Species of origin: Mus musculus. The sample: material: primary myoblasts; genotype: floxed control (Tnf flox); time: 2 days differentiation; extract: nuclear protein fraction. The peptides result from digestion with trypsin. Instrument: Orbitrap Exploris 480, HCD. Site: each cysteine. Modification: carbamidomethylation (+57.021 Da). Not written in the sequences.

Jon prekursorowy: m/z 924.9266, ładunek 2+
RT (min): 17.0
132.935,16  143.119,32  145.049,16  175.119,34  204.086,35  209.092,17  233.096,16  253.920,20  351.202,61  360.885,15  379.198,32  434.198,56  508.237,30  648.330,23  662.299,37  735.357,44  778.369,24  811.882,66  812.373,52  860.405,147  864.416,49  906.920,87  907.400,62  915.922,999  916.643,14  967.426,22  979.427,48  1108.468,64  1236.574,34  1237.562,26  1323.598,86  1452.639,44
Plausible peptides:
* EPGLESKEDESTISGDR (very high, 99%)
Modified residues: none
Chemical formula: C74H121N21O34
Error: +0.1 ppm
Share of listed intensity explained: 79%
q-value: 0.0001
Measured neutral mass: 1847.839 Da
Fragment annotation:
132.935,16[unassigned]  143.119,32[unassigned]  145.049,16[unassigned]  175.119,34[y1]  204.086,35[unassigned]  209.092,17[b2-H2O]  233.096,16[unassigned]  253.920,20[unassigned]  351.202,61[unassigned]  360.885,15[unassigned]  379.198,32[b4-H2O]  434.198,56[y4]  508.237,30[b5-H2O]  648.330,23[y6]  662.299,37[y12++]  735.357,44[y7]  778.369,24[unassigned]  811.882,66[y15++]  812.373,52[unassigned]  860.405,147[y16++]  864.416,49[y8]  906.920,87[unassigned]  907.400,62[unassigned]  915.922,999[prec-H2O++]  916.643,14[unassigned]  967.426,22[b9-H2O]  979.427,48[y9]  1108.468,64[y10]  1236.574,34[y11]  1237.562,26[unassigned]  1323.598,86[y12]  1452.639,44[y13]